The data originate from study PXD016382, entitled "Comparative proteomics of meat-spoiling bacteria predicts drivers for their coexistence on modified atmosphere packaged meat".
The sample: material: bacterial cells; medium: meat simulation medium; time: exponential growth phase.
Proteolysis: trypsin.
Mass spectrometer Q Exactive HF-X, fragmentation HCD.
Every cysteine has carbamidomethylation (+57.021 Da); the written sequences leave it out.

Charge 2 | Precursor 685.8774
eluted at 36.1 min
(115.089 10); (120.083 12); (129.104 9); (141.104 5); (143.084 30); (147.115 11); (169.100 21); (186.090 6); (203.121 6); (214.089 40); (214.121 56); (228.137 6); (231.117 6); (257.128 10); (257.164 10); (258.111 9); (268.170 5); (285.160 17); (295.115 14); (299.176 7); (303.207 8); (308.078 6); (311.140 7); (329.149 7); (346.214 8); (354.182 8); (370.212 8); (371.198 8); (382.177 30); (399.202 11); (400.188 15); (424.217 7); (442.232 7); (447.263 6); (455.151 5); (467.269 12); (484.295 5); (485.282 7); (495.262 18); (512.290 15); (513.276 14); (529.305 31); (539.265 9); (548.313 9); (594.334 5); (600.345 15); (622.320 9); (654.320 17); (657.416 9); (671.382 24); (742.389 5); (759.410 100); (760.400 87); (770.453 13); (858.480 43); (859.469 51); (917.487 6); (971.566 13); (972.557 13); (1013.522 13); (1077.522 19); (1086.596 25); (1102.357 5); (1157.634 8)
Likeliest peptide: AAAAN(deam)IVPNTTGAAK
ID confidence: 0.95
Could also be: AAAANIVPN(deam)TTGAAK (0.05)
Positional isomers that this scan does not fully resolve.
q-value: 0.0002
Observed mass: 1369.740 Da
Order not fixed by the main ion series: P8-N9, G12-A14
Fragment assignments (top candidate): 147.12 y1; 346.21 y4; 447.26 y5; 548.31 y6; 759.41 y8; 858.48 y9; 971.57 y10; 1086.60 y11; 1157.63 y12; 143.08 b2; 214.12 b3; 285.16 b4; 400.19 b5; 513.28 b6; 129.10 y1-H2O; 742.39 y8-NH3; 382.18 b5-H2O; 495.26 b6-H2O; 594.33 b7-H2O; 115.09 a2; 257.16 a4; 485.28 a6; 258.11 int(AAN(deam)); 329.15 int(AAAN(deam)); 371.20 int(AAN(deam)I)